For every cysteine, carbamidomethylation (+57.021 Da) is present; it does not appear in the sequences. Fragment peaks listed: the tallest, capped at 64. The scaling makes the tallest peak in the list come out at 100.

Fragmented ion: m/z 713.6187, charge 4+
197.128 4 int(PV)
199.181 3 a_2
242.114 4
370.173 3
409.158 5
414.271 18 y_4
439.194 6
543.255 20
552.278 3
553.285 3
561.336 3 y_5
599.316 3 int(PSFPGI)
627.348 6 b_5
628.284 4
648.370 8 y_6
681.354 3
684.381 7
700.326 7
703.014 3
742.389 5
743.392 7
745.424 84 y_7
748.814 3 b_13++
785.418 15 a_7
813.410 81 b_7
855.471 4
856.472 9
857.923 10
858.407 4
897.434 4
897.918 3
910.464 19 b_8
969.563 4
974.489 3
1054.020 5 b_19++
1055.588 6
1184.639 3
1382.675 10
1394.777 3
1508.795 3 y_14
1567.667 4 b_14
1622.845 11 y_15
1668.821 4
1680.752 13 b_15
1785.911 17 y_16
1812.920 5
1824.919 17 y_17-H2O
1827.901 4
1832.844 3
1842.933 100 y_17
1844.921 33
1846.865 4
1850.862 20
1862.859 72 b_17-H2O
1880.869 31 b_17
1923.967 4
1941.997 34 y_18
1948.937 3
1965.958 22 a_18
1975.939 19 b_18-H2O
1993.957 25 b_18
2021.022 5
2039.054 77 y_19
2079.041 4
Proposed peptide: ILREDGEPVGYNDALISILPSFPGIK plus a calcium ion in place of two protons (+37.947 Da), site not determined, 90%

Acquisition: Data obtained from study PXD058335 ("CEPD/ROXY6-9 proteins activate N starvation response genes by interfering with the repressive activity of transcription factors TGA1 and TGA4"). The origin of the sample is Arabidopsis thaliana. Sample conditions: strain: Col-0; material: root; treatment: biotin 150 µM, 1 h; extract: streptavidin pull-down of biotinylated proteins. The digestion used trypsin. Instrument: Q Exactive HF. Multiply charged fragments may be listed at their singly charged m/z, since the data were charge-deconvoluted.